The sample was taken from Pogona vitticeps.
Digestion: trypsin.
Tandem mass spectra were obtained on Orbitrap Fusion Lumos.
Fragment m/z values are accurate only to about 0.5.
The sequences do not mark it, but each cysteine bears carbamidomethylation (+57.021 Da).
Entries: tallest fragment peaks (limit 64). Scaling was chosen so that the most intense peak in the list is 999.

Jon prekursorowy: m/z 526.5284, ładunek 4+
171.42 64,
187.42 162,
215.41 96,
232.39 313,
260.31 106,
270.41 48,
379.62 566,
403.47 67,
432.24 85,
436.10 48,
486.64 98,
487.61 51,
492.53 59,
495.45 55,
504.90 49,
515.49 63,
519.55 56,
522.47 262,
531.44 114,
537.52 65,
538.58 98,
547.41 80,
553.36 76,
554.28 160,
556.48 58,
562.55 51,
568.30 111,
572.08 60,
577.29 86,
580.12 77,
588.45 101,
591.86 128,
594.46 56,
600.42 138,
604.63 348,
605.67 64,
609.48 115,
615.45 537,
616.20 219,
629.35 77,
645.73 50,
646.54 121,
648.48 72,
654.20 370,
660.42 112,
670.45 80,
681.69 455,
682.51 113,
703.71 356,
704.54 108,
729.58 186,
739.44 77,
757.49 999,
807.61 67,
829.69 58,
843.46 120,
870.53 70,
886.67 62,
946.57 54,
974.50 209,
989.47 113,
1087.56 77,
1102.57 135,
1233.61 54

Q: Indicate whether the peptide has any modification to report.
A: The answer is no.

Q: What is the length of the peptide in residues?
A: Its length is 20 residues.

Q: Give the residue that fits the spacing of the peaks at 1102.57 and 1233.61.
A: Between the peaks lies a gap of 131.04, matching methionine (M), for which the residue mass is 131.04.

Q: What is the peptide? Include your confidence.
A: CVADTVTKGGIMIPEKAQGK (near certain, 99%)

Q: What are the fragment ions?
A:
- 531.44: y5+
- 660.42: y6+
- 757.49: y7+
- 379.62: y7++
- 870.53: y8+
- 729.58: y14++
- 829.69: y16++
- 989.47: b10+
- 495.45: b10++
- 1102.57: b11+
- 1233.61: b12+
- 886.67: b17++
- 739.44: y7-H2O+
- 547.41: b5+ or y16-H2O+++
- 522.47: precursor-H2O++++

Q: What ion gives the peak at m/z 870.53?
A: mz=870.53; ion=y8+; description=the last 8 residues (IPEKAQGK), charge 1+